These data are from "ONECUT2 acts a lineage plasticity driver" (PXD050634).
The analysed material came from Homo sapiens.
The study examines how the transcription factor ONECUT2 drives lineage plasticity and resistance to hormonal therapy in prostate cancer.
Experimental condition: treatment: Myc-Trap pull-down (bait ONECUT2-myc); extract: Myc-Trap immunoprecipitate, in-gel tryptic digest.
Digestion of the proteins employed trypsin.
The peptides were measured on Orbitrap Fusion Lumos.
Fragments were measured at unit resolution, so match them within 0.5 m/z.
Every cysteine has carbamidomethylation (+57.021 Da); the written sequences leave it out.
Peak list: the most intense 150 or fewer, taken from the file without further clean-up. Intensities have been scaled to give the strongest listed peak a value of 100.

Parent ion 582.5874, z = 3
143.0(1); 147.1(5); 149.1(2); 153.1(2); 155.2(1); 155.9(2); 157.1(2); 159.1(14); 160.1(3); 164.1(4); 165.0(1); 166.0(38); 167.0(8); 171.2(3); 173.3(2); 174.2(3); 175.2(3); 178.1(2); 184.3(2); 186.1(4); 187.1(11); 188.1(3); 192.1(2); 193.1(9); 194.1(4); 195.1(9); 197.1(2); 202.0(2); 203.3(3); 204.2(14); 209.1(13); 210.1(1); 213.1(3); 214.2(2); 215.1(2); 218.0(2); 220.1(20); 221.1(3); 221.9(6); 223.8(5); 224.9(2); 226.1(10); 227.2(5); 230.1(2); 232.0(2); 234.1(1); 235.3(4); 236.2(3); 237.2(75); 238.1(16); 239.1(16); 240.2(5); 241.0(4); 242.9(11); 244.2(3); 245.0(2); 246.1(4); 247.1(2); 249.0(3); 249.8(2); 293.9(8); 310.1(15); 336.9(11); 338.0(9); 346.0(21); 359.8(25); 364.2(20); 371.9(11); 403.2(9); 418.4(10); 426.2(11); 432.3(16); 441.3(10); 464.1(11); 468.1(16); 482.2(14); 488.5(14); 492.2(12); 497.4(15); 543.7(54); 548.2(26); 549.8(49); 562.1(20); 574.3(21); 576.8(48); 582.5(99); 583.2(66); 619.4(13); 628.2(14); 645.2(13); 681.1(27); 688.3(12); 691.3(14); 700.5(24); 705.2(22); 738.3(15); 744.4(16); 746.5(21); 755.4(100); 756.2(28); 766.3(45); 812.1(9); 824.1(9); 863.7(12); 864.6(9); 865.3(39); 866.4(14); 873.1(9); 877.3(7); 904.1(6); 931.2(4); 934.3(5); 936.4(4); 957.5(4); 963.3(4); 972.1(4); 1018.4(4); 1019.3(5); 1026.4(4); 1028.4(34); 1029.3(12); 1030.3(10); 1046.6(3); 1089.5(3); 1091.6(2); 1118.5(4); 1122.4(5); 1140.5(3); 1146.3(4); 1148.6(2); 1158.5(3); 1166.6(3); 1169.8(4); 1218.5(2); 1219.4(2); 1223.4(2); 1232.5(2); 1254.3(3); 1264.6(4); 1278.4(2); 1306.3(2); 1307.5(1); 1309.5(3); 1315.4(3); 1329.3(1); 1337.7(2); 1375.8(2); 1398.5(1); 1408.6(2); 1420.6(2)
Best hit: VHTGEGHYVCNQCGK (confident)
Mods: only the fixed ones
Elemental formula: C71H108N24O24S2
Theoretical neutral mass: 1744.7410 Da
Mass error: -0.3 ppm
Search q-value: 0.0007
Observed mass: 1744.740 Da
Order taken from the database: G4-H7
Annotated peaks: y1 147.1; y2-H2O 186.1; y2-NH3 187.1; y2 204.2; a2 209.1; b2 237.2; a3 310.1; b7++ 359.8; y3 364.2; b8-H2O++ 432.3; b8++ 441.3; y4 492.2; y14+++ 549.8; p-H2O+++ 576.8; b11++ 628.2; y12++ 705.2; y13-H2O++ 746.5; y13++ 755.4; y6 766.3; y14++ 824.1; y7 865.3; y7 iso1 866.4; y8 1028.4; y8 iso1 1029.3; b10 1140.5